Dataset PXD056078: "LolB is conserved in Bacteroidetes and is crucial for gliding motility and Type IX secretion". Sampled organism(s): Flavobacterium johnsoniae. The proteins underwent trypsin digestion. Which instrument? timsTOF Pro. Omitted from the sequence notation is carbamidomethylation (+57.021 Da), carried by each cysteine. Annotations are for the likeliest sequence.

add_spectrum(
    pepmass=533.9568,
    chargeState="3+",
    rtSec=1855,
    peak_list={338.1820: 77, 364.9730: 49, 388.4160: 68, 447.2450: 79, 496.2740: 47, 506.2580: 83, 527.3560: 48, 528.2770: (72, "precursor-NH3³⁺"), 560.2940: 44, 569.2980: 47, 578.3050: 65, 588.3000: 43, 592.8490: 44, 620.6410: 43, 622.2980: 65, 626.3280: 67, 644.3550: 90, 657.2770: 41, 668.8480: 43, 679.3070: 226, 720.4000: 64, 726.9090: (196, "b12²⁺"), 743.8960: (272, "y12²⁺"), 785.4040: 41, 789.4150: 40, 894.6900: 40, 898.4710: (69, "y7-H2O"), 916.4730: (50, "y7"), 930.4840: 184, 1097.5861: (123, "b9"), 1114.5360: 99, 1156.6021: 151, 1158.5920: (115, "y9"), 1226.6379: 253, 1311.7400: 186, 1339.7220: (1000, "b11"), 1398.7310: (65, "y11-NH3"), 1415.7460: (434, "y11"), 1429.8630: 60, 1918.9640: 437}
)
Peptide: LAEKLEQERLELE (prob. 99%)
Modified residues: none | Chemical formula: C69H118N18O25 | Calculated monoisotopic mass: 1598.8516 Da | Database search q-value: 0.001